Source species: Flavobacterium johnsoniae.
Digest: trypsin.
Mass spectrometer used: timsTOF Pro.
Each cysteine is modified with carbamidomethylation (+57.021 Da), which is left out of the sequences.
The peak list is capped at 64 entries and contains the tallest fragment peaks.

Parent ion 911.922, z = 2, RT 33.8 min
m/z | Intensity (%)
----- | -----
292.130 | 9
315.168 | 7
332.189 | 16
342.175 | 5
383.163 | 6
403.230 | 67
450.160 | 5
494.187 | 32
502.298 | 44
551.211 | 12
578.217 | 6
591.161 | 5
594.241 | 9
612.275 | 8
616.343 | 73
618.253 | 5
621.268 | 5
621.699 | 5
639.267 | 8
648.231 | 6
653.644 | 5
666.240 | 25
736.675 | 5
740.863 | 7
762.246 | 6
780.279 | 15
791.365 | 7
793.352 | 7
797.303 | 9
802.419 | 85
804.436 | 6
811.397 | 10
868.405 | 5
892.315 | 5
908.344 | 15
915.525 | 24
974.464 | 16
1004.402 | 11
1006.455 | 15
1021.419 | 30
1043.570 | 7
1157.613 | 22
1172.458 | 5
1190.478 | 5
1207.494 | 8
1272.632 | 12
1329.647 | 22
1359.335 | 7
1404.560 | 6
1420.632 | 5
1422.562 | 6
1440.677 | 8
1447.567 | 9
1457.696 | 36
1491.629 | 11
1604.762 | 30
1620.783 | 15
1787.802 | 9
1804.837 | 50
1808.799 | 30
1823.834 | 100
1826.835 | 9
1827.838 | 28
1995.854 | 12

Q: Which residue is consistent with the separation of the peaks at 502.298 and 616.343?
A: Between the peaks lies a gap of 114.045, matching asparagine (N), for which the residue mass is 114.043.

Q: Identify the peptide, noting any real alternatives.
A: SDYQGDNQIWNVAQGK
Chance of being right: 0.99

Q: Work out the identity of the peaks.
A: 292.130 is int(YQ), 315.168 is y3-NH3, 332.189 is y3, 403.230 is y4, 494.187 is b4, 502.298 is y5, 551.211 is b5, 616.343 is y6, 648.231 is b6-H2O, 666.240 is b6, 780.279 is b7, 802.419 is y7, 868.405 is y15++, 908.344 is b8, 1004.402 is b9-NH3, 1021.419 is b9, 1043.570 is y9, 1157.613 is y10, 1190.478 is b10-NH3, 1207.494 is b10, 1272.632 is y11, 1329.647 is y12, 1420.632 is b12, 1440.677 is y13-NH3, 1457.696 is y13, 1491.629 is b13, 1620.783 is y14

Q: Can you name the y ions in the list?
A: y3, y4, y5, y6, y7, y9, y10, y11, y12, y13, y14 and y15.

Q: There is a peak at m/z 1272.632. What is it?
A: The ion y11 gives the peak at m/z 1272.632; it corresponds to the last 11 residues (DNQIWNVAQGK), charge 1+.

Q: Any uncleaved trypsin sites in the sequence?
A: Missed sites: 0.

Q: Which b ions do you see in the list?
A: b4, b5, b6, b7, b8, b9, b10, b12 and b13.